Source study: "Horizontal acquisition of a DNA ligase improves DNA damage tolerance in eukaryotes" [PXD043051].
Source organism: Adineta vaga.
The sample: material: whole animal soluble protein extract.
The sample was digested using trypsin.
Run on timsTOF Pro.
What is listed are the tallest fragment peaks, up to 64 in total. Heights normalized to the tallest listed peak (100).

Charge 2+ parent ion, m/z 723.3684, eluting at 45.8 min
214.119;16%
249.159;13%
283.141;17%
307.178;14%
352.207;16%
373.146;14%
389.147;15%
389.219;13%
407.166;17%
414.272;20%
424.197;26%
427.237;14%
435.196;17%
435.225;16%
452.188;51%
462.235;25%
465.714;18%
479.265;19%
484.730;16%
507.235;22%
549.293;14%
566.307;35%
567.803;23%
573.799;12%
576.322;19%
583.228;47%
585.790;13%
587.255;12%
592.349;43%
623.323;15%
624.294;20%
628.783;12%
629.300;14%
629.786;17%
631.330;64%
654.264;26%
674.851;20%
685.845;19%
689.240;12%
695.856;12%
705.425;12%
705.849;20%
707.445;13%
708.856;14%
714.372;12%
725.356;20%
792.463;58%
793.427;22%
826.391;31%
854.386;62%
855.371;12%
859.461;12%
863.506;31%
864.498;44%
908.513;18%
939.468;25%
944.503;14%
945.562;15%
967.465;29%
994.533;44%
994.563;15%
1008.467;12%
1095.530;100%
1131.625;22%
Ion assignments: y4 = 479.265; y5 = 592.349; y6 = 705.425; y7 = 792.463; y8 = 863.506; y9 = 994.533; y10^2+ = 566.307; b4 = 452.188; b5 = 583.228; b6 = 654.264; b8 = 854.386; b9 = 967.465; b10 = 1095.530; y4-NH3 = 462.235; y12-H2O^2+ = 685.845; a4 = 424.197; a8 = 826.391; a9 = 939.468; precursor-H2O^2+ = 714.372; int. LQF = 389.219
Peptide: GQEHMASILQFGK
Confidence: 0.99
Next best: -
Mods: none | Molecular formula: C63H100N18O19S | Calculated monoisotopic mass: 1444.7133 Da | Precursor mass error: +6.2 ppm | Explained intensity: 48% | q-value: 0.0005